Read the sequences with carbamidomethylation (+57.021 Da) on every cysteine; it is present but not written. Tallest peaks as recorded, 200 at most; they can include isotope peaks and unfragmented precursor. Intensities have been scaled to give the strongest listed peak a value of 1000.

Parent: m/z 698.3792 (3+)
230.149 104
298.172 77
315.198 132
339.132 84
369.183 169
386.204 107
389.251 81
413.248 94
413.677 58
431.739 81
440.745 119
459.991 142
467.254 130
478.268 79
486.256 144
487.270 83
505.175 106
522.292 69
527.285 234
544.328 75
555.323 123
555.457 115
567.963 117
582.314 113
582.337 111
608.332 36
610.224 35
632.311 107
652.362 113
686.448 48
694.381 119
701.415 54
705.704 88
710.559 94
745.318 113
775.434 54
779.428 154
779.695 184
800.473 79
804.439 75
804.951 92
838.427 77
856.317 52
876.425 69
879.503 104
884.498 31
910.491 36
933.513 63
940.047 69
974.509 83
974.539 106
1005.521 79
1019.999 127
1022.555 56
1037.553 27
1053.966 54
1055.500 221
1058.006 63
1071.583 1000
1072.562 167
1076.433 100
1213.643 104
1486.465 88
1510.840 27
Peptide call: TGVDLPPVTAAPSSDLNGLLR
Match confidence: 90%
Elemental formula: C91H153N25O31; Calculated monoisotopic mass: 2092.1164 Da; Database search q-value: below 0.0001; Organism: Caulobacter vibrioides; Order taken from the database: T1-L5, P7-V8, D15-R21
Peak labels:
ion	m/z
y7	800.473
y9	974.539
y10	1071.583
y12	1213.643
y15	1510.840
y16^2+	804.439
b5	486.256
b8	779.428
b11	1022.555
y5-NH3	555.323
y10-H2O^2+	527.285
b10-H2O	933.513
a3	230.149

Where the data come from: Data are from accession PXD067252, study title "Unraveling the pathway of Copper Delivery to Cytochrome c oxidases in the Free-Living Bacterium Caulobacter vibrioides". The material is from Caulobacter vibrioides NA1000. The peptides come from proteins digested with trypsin. Acquisition was done on timsTOF Pro.